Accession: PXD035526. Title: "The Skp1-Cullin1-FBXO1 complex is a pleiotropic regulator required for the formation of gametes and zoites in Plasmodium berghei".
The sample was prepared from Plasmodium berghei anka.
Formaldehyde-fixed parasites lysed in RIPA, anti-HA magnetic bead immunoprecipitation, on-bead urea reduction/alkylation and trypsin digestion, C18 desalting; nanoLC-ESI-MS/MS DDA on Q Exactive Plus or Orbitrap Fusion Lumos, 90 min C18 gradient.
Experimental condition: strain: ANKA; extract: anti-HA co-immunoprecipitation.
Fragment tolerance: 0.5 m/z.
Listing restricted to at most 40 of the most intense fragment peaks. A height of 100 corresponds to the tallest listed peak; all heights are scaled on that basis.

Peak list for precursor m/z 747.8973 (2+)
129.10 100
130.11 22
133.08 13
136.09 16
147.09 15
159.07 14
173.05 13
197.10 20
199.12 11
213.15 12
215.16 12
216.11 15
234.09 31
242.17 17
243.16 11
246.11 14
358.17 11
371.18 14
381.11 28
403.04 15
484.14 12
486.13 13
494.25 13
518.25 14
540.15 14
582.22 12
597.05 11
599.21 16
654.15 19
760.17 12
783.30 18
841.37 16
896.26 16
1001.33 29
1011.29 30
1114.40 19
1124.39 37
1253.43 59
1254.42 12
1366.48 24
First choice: KLELDLEC(+57.02)IFSK
Certainty: 0.99
Mods: carbamidomethylation on C8; Monoisotopic mass: 1493.7800 Da; Mass error: +0.1 ppm; Precursor neutral mass: 1493.780 Da; Order not fixed by the main ion series: none
Ion assignments: 129.10 (y1-H2O), 147.09 (y1), 234.09 (y2), 242.17 (b2), 371.18 (b3), 381.11 (y3), 484.14 (b4), 494.25 (y4), 582.22 (b5-NH3), 599.21 (b5), 654.15 (y5), 783.30 (y6), 841.37 (b7), 896.26 (y7), 1001.33 (b8), 1011.29 (y8), 1114.40 (b9), 1124.39 (y9), 1253.43 (y10), 1254.42 (y10 isotope), 1366.48 (y11)